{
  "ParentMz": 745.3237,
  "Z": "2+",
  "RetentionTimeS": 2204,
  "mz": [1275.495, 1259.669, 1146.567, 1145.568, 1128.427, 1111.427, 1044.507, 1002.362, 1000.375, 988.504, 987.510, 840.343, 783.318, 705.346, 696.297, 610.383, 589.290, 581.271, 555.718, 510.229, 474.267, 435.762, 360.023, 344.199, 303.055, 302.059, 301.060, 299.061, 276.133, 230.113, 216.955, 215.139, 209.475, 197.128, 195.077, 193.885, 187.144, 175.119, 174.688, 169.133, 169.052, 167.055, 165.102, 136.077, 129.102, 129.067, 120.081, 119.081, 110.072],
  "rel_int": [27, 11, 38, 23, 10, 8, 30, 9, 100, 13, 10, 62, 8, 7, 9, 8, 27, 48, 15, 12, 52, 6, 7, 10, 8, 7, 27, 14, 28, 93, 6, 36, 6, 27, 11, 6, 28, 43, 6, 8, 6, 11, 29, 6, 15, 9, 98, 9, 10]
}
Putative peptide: LTFQC[+57.0215]GSDAGYDR, very strong
Modifications: carbamidomethylation on C5
Theoretical neutral mass: 1488.6303 Da
Matched intensity: 53%
Bonds covered: 9 of 12
Protein: Leukocyte immunoglobulin-like receptor subfamily A member 3 (LILRA3, Q8N6C8)
Protein positions: 242-254
Observed mass: 1488.633 Da
Assigned peaks:
120.081	imm F
129.067	int(AG)
136.077	imm Y
175.119	y1
187.144	a2
197.128	b2-H2O
215.139	b2
276.133	int(FQ)
344.199	b3-H2O
510.229	y4
555.718	y10-H2O^2
581.271	y5
696.297	y6
783.318	y7
840.343	y8
1000.375	y9
1111.427	y10-NH3
1128.427	y10
1275.495	y11

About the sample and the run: The sample was obtained from Homo sapiens. Recorded for this sample: material: extracellular vesicles from monocyte-derived macrophages. The protease used was trypsin. Fragmentation = HCD.